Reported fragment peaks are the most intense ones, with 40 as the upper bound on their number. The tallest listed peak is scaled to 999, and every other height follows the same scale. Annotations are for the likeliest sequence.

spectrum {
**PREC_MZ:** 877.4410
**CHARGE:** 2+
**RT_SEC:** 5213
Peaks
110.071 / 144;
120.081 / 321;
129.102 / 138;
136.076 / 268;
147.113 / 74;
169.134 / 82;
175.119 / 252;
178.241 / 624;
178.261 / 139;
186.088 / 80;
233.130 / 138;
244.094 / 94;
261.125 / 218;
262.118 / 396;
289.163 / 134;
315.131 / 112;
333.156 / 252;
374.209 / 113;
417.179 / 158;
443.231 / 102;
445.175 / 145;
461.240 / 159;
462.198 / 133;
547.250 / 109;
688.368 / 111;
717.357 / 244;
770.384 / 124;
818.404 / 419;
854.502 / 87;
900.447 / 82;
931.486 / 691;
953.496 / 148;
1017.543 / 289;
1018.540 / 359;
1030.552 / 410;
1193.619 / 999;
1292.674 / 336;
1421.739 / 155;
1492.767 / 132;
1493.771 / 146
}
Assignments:
immonium F	120.08
immonium Y	136.08
y1	175.12
NA internal	186.09
EGG internal	244.09
b2	262.12
y3	289.16
NAE internal	315.13
b3	333.16
b4-NH3	445.18
b4	462.20
y5	547.25
y6	717.36
y7	818.40
y8	931.49
y9	1030.55
y10	1193.62
y11	1292.67
y12	1421.74
y13	1492.77
y13 M+1	1493.77
Match: FNAEVYVLTK[Acetyl]EEGGR
Certainty: good, 90%
Next best: none
Formula: C78H120N20O26
Mass error: -0.5 ppm
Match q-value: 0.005
Precursor neutral mass: 1752.867 Da

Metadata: The sample was prepared from Moorella thermoacetica ATCC 39073. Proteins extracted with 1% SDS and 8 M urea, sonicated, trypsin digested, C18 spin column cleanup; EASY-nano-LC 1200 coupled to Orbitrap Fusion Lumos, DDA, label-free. Sample details: strain: ATCC 39073. Proteins were cut into peptides with trypsin. For these measurements the instrument was Orbitrap Fusion Lumos and fragmentation was done by HCD.